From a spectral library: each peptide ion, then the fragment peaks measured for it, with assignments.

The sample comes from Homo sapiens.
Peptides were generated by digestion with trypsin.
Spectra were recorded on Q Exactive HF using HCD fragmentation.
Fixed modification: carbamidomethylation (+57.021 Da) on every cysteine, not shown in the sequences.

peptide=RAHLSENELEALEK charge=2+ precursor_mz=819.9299
1493.7498/115, 1492.7690/299, 1363.6869/391 b12, 1335.7158/168, 1250.6227/388 b11, 1179.5773/415 b10, 1159.5693/440, 1141.5438/122
1122.5962/174, 1050.5376/184 b9, 937.4581/201 b8, 811.4099/326 p-NH3++, 810.9106/205 p-H2O++, 802.4114/201, 746.8832/163 b13++, 730.3667/184
712.3561/274, 702.3854/126, 694.3569/136 b6, 692.9217/136, 673.3343/113 b12-H2O++, 635.8087/105, 625.8109/887 b11++, 613.2785/144
601.3214/311, 590.2917/999 b10++, 589.3168/123 y5, 583.3137/394, 580.2892/149, 560.2606/205, 538.2899/112, 532.2562/105
525.7709/270 b9++, 516.3229/164, 484.2430/132, 472.2794/630, 469.2315/493 b8++, 460.2787/254 y4, 454.2685/415, 447.1647/281
444.2815/456, 427.2571/154 int. LEAL, 389.2433/137 y3, 373.2098/647, 358.1637/112, 355.1979/545, 345.2149/200, 314.1727/138 int. LEA
303.3813/133, 276.1558/325 y2, 260.1987/128, 260.1250/289, 258.1452/363 y2-H2O, 247.0751/135, 242.1145/232, 240.1362/126
219.0793/236, 205.4582/108, 201.1238/118 int. LS, 201.0865/163 int. EA, 175.1189/127, 147.1130/486 y1, 130.0865/202 y1-NH3, 129.1023/403 y1-H2O
Confidence: very strong, 99%

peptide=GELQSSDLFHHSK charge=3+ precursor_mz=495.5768
1057.5157/371 y9, 970.4820/221 y8, 936.4338/128, 932.5123/166, 835.4738/212, 817.4572/162, 769.4169/119, 768.4263/127 y6
764.4026/194, 759.4324/127, 746.4186/227, 729.3930/255, 714.4141/184, 666.8665/360, 655.3346/300 y5, 650.3189/137
649.8295/162 y11++, 633.3344/122, 613.3552/167, 610.3291/170, 584.7751/596 y10-NH3++, 584.2781/239 b6-H2O, 575.7701/223, 529.2566/403 y9++
508.2668/281 y4, 502.3285/131, 487.7748/683, 389.2410/110, 377.7277/145, 371.2026/239 y3, 353.1922/170 y3-H2O, 308.1667/117
290.1002/145 int. SSD, 260.1985/272, 242.1504/330, 240.0997/130, 234.1454/240 y2, 228.1336/111, 226.1186/148, 225.1235/148
213.0867/191, 207.1118/144, 200.1397/290, 195.0762/155, 187.1079/999, 187.0716/652 b2, 185.0925/367, 175.1193/428
171.1133/114, 171.0774/121, 159.0766/797 a2, 158.0925/135, 157.1339/112, 157.0972/291, 147.1130/524 y1, 141.0658/644
140.0708/159, 136.0761/443, 131.1181/328, 130.0865/179 y1-NH3, 129.1025/660 y1-H2O, 120.0810/307 imm(F), 115.0871/254, 110.0719/366 imm(H)
Confidence: very strong, 99%